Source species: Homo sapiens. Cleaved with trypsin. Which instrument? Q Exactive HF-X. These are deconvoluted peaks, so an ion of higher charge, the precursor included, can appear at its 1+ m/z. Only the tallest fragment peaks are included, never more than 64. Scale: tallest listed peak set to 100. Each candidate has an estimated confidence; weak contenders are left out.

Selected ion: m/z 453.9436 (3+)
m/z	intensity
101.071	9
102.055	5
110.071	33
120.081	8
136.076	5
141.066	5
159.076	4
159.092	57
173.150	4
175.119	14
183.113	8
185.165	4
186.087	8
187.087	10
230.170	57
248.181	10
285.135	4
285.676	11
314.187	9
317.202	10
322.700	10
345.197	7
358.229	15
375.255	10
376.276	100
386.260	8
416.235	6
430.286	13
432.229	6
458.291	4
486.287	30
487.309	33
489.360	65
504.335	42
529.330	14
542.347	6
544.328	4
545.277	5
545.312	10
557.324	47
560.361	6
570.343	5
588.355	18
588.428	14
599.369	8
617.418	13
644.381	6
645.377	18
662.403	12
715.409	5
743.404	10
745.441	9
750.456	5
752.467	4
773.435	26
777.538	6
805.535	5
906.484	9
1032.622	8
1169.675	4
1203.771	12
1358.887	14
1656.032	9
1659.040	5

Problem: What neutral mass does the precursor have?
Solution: Computed: 1358.809 Da. Method: (m/z − 1.00728) × 3.

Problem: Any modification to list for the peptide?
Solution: Yes, it carries a TMT 6/10/11-plex tag on the N-terminus and a TMT 6/10/11-plex tag on K7.

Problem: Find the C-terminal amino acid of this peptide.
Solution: That is lysine (K).

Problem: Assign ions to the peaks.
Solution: {"y1 +K(tmt)": 376.276, "y2 +Q": 504.335, "y3 +I": 617.418, "b1 +(tmt)-Q": 358.229, "b2 +Q": 486.287, "b3 +A": 557.324, "b4 +W": 743.404, "y2-NH3": 487.309, "a2": 458.291, "a3": 529.330, "a4": 715.409, "Q immonium": 101.071, "W immonium": 159.092, "cleaved tag": 230.170}

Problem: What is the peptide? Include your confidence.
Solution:
  (tmt)-QQAWIQK(tmt) 98%

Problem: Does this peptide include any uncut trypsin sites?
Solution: It has none.

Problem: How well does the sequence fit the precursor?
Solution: The error is +1.0 ppm relative to the theoretical m/z of 453.9431.

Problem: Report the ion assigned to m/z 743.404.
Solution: What appears at m/z 743.404 is b4, namely the first 4 residues (QQAW), charge 1+.

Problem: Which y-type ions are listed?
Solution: y1, y2 and y3.